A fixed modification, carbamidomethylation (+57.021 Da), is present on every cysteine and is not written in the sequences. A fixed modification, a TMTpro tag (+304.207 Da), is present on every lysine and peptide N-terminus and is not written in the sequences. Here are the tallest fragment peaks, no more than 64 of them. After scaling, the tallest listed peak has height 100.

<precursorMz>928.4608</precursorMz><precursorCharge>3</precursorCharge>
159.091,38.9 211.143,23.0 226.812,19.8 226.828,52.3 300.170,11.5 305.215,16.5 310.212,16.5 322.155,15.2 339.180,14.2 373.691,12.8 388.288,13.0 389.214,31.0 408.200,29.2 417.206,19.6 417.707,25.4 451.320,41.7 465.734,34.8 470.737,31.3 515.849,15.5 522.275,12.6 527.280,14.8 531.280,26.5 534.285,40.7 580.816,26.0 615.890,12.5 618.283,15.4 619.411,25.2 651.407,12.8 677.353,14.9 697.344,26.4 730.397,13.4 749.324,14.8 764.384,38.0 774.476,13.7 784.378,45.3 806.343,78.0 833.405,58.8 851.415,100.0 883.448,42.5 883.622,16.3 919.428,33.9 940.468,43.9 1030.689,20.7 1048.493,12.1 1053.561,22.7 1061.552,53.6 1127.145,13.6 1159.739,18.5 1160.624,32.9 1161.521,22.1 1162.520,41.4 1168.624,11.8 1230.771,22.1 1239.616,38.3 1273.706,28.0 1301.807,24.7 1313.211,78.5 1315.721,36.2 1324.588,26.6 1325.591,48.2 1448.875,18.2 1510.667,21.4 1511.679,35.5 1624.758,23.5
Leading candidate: SNNGSSPLVLWYNQLGMNDVDR (0.99)
Modifications: only the fixed ones
Formula: C114[13C]7H188N32[15N]2O39S
Calculated mass: 2782.3669 Da
Precursor error: -2.3 ppm
Backbone bonds with an ion: 13 of 21
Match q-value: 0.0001
Neutral mass: 2782.361 Da
Peak assignments:
159.091,38.9[imm W] 211.143,23.0[?] 226.812,19.8[?] 226.828,52.3[?] 300.170,11.5[?] 305.215,16.5[cleaved tag] 310.212,16.5[int(PLV)] 322.155,15.2[?] 339.180,14.2[?] 373.691,12.8[?] 388.288,13.0[?] 389.214,31.0[y_3] 408.200,29.2[?] 417.206,19.6[?] 417.707,25.4[?] 451.320,41.7[?] 465.734,34.8[?] 470.737,31.3[?] 515.849,15.5[?] 522.275,12.6[?] 527.280,14.8[?] 531.280,26.5[?] 534.285,40.7[?] 580.816,26.0[?] 615.890,12.5[?] 618.283,15.4[y_5] 619.411,25.2[?] 651.407,12.8[?] 677.353,14.9[b_4] 697.344,26.4[?] 730.397,13.4[?] 749.324,14.8[y_6] 764.384,38.0[b_5] 774.476,13.7[?] 784.378,45.3[?] 806.343,78.0[y_7] 833.405,58.8[b_6-18] 851.415,100.0[b_6] 883.448,42.5[?] 883.622,16.3[?] 919.428,33.9[y_8] 940.468,43.9[?] 1030.689,20.7[?] 1048.493,12.1[?] 1053.561,22.7[?] 1061.552,53.6[b_8] 1127.145,13.6[?] 1159.739,18.5[?] 1160.624,32.9[b_9] 1161.521,22.1[y_10] 1162.520,41.4[?] 1168.624,11.8[?] 1230.771,22.1[?] 1239.616,38.3[?] 1273.706,28.0[b_10] 1301.807,24.7[?] 1313.211,78.5[?] 1315.721,36.2[?] 1324.588,26.6[y_11] 1325.591,48.2[?] 1448.875,18.2[?] 1510.667,21.4[y_12] 1511.679,35.5[y_12 M+1] 1624.758,23.5[?]

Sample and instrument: Enzyme used for proteolysis: trypsin. Mass spectrometer: Orbitrap Fusion Lumos.